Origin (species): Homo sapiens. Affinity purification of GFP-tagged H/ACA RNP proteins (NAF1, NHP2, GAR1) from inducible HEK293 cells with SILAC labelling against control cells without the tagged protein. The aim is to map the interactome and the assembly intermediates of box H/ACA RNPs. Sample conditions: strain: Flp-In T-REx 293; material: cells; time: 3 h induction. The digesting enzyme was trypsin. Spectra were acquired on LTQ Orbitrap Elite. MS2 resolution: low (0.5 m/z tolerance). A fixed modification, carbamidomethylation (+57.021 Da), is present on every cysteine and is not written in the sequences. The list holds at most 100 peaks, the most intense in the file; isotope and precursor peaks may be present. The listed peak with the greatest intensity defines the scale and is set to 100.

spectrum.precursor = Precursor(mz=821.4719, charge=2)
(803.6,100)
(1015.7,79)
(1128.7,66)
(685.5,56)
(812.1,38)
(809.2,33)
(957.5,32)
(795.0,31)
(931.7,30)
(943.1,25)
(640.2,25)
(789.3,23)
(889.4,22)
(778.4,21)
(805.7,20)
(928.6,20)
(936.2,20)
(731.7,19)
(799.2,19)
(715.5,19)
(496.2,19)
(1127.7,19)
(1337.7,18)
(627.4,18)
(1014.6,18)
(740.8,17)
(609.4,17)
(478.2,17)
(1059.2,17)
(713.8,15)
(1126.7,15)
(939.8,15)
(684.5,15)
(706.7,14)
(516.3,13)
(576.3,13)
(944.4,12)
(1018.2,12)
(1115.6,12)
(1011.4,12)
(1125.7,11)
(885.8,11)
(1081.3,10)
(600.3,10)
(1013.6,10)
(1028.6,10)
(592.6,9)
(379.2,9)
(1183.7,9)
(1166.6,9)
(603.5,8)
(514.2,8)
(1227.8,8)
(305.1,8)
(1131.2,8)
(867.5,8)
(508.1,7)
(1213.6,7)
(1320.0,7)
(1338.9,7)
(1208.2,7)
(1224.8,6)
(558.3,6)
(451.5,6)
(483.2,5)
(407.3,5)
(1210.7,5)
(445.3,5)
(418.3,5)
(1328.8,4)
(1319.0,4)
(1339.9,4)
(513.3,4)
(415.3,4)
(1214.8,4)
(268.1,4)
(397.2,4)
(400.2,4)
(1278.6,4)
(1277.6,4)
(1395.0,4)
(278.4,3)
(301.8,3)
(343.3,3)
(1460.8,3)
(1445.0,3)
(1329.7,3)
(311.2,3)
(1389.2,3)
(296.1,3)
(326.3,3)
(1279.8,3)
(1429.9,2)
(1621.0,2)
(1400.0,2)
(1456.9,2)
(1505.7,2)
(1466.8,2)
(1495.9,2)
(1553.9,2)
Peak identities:
ion	m/z
y3 +GPK(+4.03)	305.1
y4 +L	418.3
y7 +PGL	685.5
y8 2+ +Q	407.3
y9 +D	928.6
y10 +S	1015.7
y11 +L	1128.7
y12 +V	1227.8
y13 +T	1328.8
y14 +A	1400.0
b4	415.3
b5 +V	514.2
b6 +L	627.4
b9 +SDQ	957.5
b12 +PGL	1224.8
b13 +L	1337.7
y12-NH3	1210.7
y15-NH3	1495.9
b3-H2O	296.1
b4-H2O	397.2
b6-H2O	609.4
precursor-H2O 2+	812.1
y13 isotope	1329.7
b13 isotope	1338.9
Call: ELATVLSDQPGLLGPK(+4.03) 0.99
Modified residues: a SILAC label on K16
Theoretical neutral mass: 1640.9287 Da
Error: +0.3 ppm
Bond coverage: 10 of 15
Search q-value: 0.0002
Organism: Homo sapiens
Order not fixed by the main ion series: E1-L2, P10-L12, G14-K16